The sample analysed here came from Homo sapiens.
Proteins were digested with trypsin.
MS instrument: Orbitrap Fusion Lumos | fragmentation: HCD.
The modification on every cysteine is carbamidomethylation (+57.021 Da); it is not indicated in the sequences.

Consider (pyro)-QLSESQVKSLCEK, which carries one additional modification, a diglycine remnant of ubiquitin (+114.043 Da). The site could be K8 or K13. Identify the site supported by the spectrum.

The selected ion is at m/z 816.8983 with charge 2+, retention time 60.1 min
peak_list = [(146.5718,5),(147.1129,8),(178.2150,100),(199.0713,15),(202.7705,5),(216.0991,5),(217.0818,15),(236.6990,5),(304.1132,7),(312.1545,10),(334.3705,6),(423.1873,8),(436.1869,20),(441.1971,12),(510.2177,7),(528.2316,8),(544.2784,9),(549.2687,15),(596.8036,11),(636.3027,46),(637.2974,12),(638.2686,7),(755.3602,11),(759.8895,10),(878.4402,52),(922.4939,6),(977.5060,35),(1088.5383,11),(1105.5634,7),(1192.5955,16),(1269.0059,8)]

The peptide is (pyro)-QLSESQVK(gg)SLCEK, with the modification on K8. Ion evidence (y3 at 436.1869, y4 at 549.2687 and y5 at 636.3027) fits K8, not K13.

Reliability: confident
Assigned peaks: 878.4402 [y6]; 636.3027 [y5]; 977.5060 [y7]; 436.1869 [y3]; 1192.5955 [y9]; 217.0818 [internal SE]; 199.0713 [internal SE-H2O]; 549.2687 [y4]; 441.1971 [b4]; 1088.5383 [y8-NH3]; 596.8036 [y9++]; 755.3602 [b7]; 312.1545 [b3]; 544.2784 [y8-H2O++]; 528.2316 [b5]; 147.1129 [y1]; 423.1873 [b4-H2O]; 1105.5634 [y8]; 638.2686 [b6-H2O]; 510.2177 [b5-H2O]; 304.1132 [internal SES]; 216.0991 [internal SQ]